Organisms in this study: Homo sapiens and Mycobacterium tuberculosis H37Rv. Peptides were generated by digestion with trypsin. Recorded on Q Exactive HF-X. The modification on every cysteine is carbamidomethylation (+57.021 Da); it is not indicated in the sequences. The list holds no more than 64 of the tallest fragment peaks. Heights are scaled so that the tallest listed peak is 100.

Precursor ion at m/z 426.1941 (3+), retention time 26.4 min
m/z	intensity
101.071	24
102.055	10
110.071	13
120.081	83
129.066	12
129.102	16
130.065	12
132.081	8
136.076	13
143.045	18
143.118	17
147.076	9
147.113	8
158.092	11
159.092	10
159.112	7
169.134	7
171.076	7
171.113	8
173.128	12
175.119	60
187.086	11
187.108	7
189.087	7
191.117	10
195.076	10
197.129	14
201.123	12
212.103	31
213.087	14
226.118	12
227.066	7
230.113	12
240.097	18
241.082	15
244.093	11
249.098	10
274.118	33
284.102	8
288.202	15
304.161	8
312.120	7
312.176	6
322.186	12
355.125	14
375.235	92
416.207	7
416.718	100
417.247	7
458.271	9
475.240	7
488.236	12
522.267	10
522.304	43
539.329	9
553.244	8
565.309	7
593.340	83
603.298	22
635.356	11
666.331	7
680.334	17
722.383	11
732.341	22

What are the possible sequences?
- DWGSVEQYHR (0.99)

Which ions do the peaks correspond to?
y1 at 175.119, a2 at 274.118, Q immonium at 101.071, y5 at 732.341, y4 at 603.298, H immonium at 110.071, Y immonium at 136.076, y8++ at 488.236, y1-NH3 at 158.092, E immonium at 102.055, W immonium at 159.092, b2-H2O at 284.102, y3 at 475.240, y6++ at 416.207, y2 at 312.176
Probable co-eluting peptide: QEAFSIR (2+), giving y2 at 288.202, y3 at 375.235, y4 at 522.304, y5 at 593.340, y6 at 722.383